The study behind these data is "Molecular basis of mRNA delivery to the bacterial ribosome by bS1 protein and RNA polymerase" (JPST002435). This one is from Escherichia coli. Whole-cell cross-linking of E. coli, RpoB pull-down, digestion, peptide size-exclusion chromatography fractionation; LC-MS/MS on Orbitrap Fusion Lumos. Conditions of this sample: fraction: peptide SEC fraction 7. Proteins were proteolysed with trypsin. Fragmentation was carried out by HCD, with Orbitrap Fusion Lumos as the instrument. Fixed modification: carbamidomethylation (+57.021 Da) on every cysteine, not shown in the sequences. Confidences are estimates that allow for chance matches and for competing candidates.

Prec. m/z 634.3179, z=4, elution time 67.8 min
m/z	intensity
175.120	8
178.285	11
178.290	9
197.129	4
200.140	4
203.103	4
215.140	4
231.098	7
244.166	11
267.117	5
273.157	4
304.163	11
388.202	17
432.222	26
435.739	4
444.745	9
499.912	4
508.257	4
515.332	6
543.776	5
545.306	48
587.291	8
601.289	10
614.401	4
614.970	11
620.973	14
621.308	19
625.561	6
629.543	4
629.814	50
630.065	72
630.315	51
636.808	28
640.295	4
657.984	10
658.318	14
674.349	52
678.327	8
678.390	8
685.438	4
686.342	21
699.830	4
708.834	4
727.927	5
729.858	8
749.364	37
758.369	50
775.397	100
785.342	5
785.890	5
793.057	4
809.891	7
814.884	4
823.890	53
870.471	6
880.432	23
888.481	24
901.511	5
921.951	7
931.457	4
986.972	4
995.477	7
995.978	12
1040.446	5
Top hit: MYGHLKGEVADAVSGMLTELQER
Probability: 0.99
Modified residues: none
Mass error: +4.7 ppm
Share of listed intensity explained: 83%
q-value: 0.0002
From protein: Tryptophan--tRNA ligase (trpS, P67589)
Position in protein: 269-291
Observed mass: 2533.242 Da
Explained peaks:
175.120	8	y1
178.285	11	n/a
178.290	9	n/a
197.129	4	internal LT-H2O
200.140	4	n/a
203.103	4	internal TE-CO
215.140	4	internal LT
231.098	7	internal TE
244.166	11	n/a
267.117	5	a2
273.157	4	y4^2
304.163	11	y2
388.202	17	y6^2
432.222	26	y3
435.739	4	y7-H2O^2
444.745	9	y7^2
499.912	4	n/a
508.257	4	b9^2
515.332	6	n/a
543.776	5	b10^2
545.306	48	y4
587.291	8	b17^3
601.289	10	b11^2
614.401	4	n/a
614.970	11	n/a
620.973	14	b18^3
621.308	19	b18^3 13C
625.561	6	n/a
629.543	4	n/a
629.814	50	prec-H2O^4
630.065	72	prec-NH3^4
630.315	51	prec-NH3^4 13C
636.808	28	b12^2
640.295	4	n/a
657.984	10	n/a
658.318	14	n/a
674.349	52	y5
678.327	8	n/a
678.390	8	n/a
685.438	4	n/a
686.342	21	b13^2
699.830	4	n/a
708.834	4	n/a
727.927	5	n/a
729.858	8	b14^2
749.364	37	b15-H2O^2
758.369	50	b15^2
775.397	100	y6
785.342	5	n/a
785.890	5	n/a
793.057	4	n/a
809.891	7	n/a
814.884	4	b16-H2O^2
823.890	53	b16^2
870.471	6	y7-H2O
880.432	23	b17^2
888.481	24	y7
901.511	5	n/a
921.951	7	b18-H2O^2
931.457	4	n/a
986.972	4	b19-NH3^2
995.477	7	b19^2
995.978	12	b19^2 13C
1040.446	5	n/a